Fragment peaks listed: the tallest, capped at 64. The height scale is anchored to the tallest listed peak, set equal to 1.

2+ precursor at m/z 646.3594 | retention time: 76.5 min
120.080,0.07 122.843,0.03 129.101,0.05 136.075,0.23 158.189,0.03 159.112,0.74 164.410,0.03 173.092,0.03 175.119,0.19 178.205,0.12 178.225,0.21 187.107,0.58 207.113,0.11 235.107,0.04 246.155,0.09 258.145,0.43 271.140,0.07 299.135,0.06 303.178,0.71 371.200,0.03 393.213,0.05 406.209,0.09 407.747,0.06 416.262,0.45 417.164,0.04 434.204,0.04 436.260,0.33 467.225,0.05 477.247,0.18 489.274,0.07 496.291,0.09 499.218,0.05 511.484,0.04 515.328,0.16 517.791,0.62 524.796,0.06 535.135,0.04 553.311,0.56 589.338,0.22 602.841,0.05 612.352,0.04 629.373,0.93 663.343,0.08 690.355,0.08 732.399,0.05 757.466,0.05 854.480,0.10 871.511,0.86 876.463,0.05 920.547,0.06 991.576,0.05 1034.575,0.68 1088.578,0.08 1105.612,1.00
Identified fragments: 175.119 y1; 246.155 y2; 303.178 y3; 416.262 y4; 515.328 y5; 629.373 y6; 871.511 y7; 436.260 y7 2+; 1034.575 y8; 517.791 y8 2+; 1105.612 y9; 553.311 y9 2+; 602.841 y10 2+; 187.107 b2; 258.145 b3; 663.343 b5; 876.463 b7; 612.352 y6-NH3; 854.480 y7-NH3; 1088.578 y9-NH3; 159.112 a2; 207.113 AY-CO internal; 235.107 AY internal; 406.209 YK[GG] internal; 477.247 AYK[GG] internal; 136.075 immonium Y
ID: SVAYK[GG]NVIGAR (confidence 0.99)
Modifications: a diglycine remnant of ubiquitin on K5
Chemical formula: C56H94N18O17
Bonds covered: 10 of 10
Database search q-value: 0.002
Organism: Homo sapiens
Neutral mass: 1290.704 Da
Termini: one end was not made by the enzyme
Order not fixed by the main ion series: none

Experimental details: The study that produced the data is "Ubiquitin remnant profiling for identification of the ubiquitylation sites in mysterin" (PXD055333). Derived from Homo sapiens. Sample details: strain: HEK293T; material: cells; genotype: mysterin wild type overexpression; extract: K-ε-GG ubiquitin remnant peptide enrichment. Digestion: trypsin. Instrument: Orbitrap Fusion Lumos (fragmentation by HCD).